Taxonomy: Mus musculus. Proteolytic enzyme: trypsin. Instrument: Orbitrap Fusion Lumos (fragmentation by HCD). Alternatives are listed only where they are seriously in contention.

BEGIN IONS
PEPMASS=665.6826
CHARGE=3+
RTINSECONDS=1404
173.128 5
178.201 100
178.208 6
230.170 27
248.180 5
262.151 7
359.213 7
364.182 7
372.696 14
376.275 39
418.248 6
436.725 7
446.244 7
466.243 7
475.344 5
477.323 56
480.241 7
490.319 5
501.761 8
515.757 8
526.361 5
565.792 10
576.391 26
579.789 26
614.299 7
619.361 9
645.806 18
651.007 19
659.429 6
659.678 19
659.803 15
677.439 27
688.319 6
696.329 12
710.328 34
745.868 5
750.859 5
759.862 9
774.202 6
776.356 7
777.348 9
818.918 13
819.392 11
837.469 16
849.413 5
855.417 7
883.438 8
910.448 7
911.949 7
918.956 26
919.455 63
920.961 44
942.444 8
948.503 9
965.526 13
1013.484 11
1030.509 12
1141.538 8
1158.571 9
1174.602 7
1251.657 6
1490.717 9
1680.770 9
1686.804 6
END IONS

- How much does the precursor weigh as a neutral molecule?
  In daltons, 1994.026, from (m/z − 1.00728) × 3.

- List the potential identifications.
  1) (+229.16)-ENRDQSAQC(+57.02)TVTK(+229.16): firm, 99%

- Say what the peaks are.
  230.170 = tag ion | 359.213 = b1 | 364.182 = b4-NH3++ | 372.696 = b4++ | 376.275 = y1 | 436.725 = b5++ | 477.323 = y2 | 480.241 = b6++ | 515.757 = b7++ | 576.391 = y3 | 579.789 = b8++ | 659.429 = y4-H2O | 659.678 = precursor-H2O+++ | 659.803 = b9++ | 677.439 = y4 | 710.328 = b10++ | 750.859 = b11-H2O++ | 759.862 = b11++ | 818.918 = y12++ | 837.469 = y5 | 855.417 = b5-NH3 | 942.444 = b6-NH3 | 948.503 = y6-NH3 | 965.526 = y6 | 1013.484 = b7-NH3 | 1030.509 = b7 | 1141.538 = b8-NH3 | 1158.571 = b8 | 1251.657 = y9